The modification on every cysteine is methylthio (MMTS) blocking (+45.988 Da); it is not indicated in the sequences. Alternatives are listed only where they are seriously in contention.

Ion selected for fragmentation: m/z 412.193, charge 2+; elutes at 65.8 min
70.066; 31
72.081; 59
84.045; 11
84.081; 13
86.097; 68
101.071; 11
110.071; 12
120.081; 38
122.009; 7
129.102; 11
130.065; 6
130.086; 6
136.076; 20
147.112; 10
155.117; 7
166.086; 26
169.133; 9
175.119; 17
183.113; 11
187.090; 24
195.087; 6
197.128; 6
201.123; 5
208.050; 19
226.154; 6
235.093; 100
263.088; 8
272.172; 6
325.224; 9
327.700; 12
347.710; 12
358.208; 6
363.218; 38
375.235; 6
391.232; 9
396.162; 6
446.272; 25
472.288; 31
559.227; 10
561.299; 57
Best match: CIDASLR
ID confidence: strong
Theoretical neutral mass: 822.3728 Da
Cleavages seen: 4 of 6
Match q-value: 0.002
Protein match: Rho GTPase-activating protein 10 (Arhgap10, Q6Y5D8)
Position in protein: 82-88
Protein's organism: Mus musculus
Measured neutral mass: 822.371 Da
Stretches of unproven order: C1-I2, S5-L6
Ions assigned: L/I immonium (86.097), a_1 (122.009), y_1 (175.119), a_2 (235.093), b_2 (263.088), y_3-NH3 (358.208), y_3 (375.235), y_4 (446.272), y_5 (561.299)

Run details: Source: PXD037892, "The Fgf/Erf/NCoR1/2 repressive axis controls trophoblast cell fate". The material is from Mus musculus. Sample details: strain: TSGFP trophoblast stem cell line; material: trophoblast stem cells; genotype: Tbl1x-3xFlag overexpression; treatment: PD0325901; dose: 3 µM; extract: anti-FLAG co-immunoprecipitation of nuclear extract, on-bead digest; method: Q Exactive HF. The digestion used trypsin. Fragmentation was carried out by HCD.